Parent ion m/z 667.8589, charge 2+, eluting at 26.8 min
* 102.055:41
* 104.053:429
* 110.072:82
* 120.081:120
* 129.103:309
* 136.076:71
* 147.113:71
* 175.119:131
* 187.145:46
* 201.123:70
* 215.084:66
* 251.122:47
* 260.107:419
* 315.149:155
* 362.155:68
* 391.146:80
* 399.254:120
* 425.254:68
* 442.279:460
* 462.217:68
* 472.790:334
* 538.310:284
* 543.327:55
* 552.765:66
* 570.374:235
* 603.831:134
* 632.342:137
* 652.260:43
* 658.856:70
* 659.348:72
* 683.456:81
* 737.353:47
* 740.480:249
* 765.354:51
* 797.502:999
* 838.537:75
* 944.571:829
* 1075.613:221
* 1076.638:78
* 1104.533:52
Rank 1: AGMMFGGIKPGLR
Match probability: 99%
Mods: none; Calculated monoisotopic mass: 1333.6999 Da; Mass error: +2.5 ppm; Share of listed intensity explained: 78%; Bonds covered: 10 of 12; Measured neutral mass: 1333.703 Da
Marked peaks:
104.053 → imm M
120.081 → imm F
175.119 → y1
260.107 → b3
391.146 → b4
399.254 → y8²⁺
425.254 → y4-NH3
442.279 → y4
472.790 → y9²⁺
538.310 → y10²⁺
570.374 → y5
603.831 → y11²⁺
632.342 → y12²⁺
652.260 → b7
658.856 → precursor-H2O²⁺
659.348 → precursor-NH3²⁺
683.456 → y6
740.480 → y7
797.502 → y8
944.571 → y9
1075.613 → y10

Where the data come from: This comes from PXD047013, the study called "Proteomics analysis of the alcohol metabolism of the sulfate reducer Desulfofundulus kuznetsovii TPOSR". In terms of species, the sample is from Desulfofundulus sp. TPOSR. The study asks which enzymes a newly isolated thermophilic sulfate reducer uses to oxidise methanol, since its methyl transferase operon is incomplete. Cells were grown with sulfate and methanol, ethanol or lactate as electron donor, in medium with or without cobalt and vitamin B12, and whole-cell proteomes were compared by label-free quantification. The proteins were cleaved with trypsin. Acquisition details: instrument Orbitrap Exploris 480, fragmentation HCD.